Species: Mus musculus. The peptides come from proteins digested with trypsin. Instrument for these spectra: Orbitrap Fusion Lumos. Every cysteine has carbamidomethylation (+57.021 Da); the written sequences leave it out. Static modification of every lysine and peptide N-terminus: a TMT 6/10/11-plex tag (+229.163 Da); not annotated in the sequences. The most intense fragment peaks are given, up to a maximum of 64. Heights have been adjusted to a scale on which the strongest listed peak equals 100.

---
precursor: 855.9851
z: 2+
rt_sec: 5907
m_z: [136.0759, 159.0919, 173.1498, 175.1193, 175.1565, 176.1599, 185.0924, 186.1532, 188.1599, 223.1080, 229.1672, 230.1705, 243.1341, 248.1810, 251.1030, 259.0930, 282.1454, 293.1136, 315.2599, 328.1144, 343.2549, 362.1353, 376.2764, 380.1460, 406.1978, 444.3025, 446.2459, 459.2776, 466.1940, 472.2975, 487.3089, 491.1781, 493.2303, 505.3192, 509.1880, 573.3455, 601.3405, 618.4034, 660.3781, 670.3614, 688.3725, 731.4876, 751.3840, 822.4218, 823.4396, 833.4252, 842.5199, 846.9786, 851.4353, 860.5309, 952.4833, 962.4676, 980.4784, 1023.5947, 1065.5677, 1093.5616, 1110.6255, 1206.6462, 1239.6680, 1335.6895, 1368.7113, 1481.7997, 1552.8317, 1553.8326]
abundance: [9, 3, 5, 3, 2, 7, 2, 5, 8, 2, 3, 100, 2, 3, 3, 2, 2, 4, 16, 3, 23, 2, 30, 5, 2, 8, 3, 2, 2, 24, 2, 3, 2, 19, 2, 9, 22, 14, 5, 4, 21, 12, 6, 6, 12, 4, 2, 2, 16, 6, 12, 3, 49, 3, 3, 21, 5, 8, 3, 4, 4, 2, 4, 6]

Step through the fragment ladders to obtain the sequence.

In neutral form, the 2+ precursor at m/z 855.9851 has a mass of 1709.956 Da.

With water plus a proton (19.018) as the starting point, the y ladder from the C-terminus reads:
y1 376.2764: +357.2586 = K(+229.16)
y2 505.3192: +129.0428 = E
y3 618.4034: +113.0842 = L/I
y4 731.4876: +113.0842 = L/I
y5 860.5309: +129.0433 = E
y6 1023.5947: +163.0638 = Y
y7 1110.6255: +87.0308 = S
y8 1239.6680: +129.0425 = E
y9 1368.7113: +129.0433 = E
Last y -> MH+ (whole peptide): 342.25 = L/I with the terminal +229.16

b ions read from the N-terminal end; the starting point is a proton (1.007):
b1 343.2549: +342.2476 = L/I with the terminal +229.16
b2 472.2975: +129.0426 = E
b3 601.3405: +129.0430 = E
b4 688.3725: +87.0320 = S
b5 851.4353: +163.0628 = Y
b6 980.4784: +129.0431 = E
b7 1093.5616: +113.0832 = L/I
b8 1206.6462: +113.0846 = L/I
b9 1335.6895: +129.0433 = E
Step from the last b ion to MH+ less water: 357.26 = K(+229.16)

Calculated mass 1709.949 Da; matched peptide LEESYELIEK. Telling L from I takes more than these masses.

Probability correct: 0.99
Identified fragments:
ion	m/z
y1	376.2764
y2	505.3192
y3	618.4034
y4	731.4876
y5	860.5309
y6	1023.5947
y7	1110.6255
y8	1239.6680
y9	1368.7113
b1	343.2549
b2	472.2975
b3	601.3405
b4	688.3725
b5	851.4353
b6	980.4784
b7	1093.5616
b8	1206.6462
b9	1335.6895
y2-H2O	487.3089
y5-H2O	842.5199
b4-H2O	670.3614
b5-H2O	833.4252
b6-H2O	962.4676
a1	315.2599
a2	444.3025
a3	573.3455
a4	660.3781
a5	823.4396
a6	952.4833
a7	1065.5677
precursor-H2O++	846.9786
SY-CO internal	223.1080
EL internal	243.1341
SY internal	251.1030
EE internal	259.0930
YE internal	293.1136
ESY-H2O internal	362.1353
ESY internal	380.1460
YEL internal	406.1978
SYEL internal	493.2303
EESY internal	509.1880
imm Y	136.0759
intact tag	230.1705